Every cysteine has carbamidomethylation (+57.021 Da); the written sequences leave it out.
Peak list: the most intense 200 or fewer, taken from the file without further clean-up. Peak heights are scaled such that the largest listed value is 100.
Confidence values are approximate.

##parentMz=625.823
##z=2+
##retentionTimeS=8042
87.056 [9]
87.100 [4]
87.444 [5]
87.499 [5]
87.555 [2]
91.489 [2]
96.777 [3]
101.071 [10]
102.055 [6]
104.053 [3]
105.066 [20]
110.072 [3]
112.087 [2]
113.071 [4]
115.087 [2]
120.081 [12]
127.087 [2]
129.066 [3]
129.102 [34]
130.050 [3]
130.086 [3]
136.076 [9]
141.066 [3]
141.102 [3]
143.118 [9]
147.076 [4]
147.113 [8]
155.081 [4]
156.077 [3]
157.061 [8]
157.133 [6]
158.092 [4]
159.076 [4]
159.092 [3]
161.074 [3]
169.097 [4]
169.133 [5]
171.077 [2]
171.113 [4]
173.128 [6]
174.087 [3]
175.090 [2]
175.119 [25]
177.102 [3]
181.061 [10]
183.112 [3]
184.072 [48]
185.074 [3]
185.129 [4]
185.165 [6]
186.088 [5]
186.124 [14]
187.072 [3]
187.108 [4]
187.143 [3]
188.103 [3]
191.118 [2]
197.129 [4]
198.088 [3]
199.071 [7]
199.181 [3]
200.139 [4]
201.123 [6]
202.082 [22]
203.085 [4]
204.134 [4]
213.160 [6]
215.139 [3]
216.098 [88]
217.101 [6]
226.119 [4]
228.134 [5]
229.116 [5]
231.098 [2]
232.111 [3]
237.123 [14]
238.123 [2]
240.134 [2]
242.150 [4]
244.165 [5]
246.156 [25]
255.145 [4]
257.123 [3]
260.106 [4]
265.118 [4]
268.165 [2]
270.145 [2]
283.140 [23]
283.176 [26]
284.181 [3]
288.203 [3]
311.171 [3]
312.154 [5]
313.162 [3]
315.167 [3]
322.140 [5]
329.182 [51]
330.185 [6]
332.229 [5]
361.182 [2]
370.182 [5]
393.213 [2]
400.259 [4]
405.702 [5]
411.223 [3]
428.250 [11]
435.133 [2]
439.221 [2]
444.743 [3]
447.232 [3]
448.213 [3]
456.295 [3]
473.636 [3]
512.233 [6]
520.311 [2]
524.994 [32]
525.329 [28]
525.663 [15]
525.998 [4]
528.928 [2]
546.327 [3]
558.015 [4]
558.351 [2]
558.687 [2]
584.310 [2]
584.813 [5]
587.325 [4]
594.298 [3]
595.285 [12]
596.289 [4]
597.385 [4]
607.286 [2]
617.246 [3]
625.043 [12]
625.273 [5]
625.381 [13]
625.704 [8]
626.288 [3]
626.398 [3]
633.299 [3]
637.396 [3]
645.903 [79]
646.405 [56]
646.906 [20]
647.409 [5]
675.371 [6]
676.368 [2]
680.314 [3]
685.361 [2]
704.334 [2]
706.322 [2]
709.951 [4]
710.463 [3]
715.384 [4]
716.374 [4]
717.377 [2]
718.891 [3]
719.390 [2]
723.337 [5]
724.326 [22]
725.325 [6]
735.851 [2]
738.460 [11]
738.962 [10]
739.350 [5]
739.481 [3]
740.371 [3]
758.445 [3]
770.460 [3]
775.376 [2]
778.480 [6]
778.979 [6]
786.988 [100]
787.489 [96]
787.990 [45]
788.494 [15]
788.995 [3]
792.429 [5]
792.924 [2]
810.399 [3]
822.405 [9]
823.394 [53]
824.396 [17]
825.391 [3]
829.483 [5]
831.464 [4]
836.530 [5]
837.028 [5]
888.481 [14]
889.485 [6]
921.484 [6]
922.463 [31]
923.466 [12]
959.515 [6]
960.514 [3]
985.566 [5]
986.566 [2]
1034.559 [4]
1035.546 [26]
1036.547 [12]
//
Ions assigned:
  175.119 y1 +R
  246.156 y2 +A
  361.182 y3 +N[+0.9840]
  448.213 y4 +S
  595.285 y5 +F
  724.326 y6 +E
  823.394 y7 +V
  922.463 y8 +V
  1035.546 y9 +L
  216.098 b2 +SQ
  329.182 b3 +L
  428.250 b4 +V
  158.092 y1-17
  706.322 y6-18
  198.088 b2-18
  199.071 b2-17
  311.171 b3-18
  312.154 b3-17
  411.223 b4-17
  188.103 a2
  101.071 imm. Q
  102.055 imm. E
  112.087 imm. R-17
  120.081 imm. F
  217.101 b2+i
  330.185 b3+i
  596.289 y5+i
  725.325 y6+i
  824.396 y7+i
  923.466 y8+i
  1036.547 y9+i
Ranking:
1) SQLVVEFSN[+0.9840]AR (95%)
Mods: deamidation on N9; Calculated mass: 1249.6303 Da; Backbone bonds with an ion: 9 of 10; Measured neutral mass: 1249.631 Da; Stretches of unproven order: S1-Q2

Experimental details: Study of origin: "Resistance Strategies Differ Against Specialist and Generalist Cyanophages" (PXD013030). The sample: organism: Synechococcus; treatment: cyanophage infection. Protein cleavage by trypsin. Spectra from Q Exactive, fragmentation method HCD.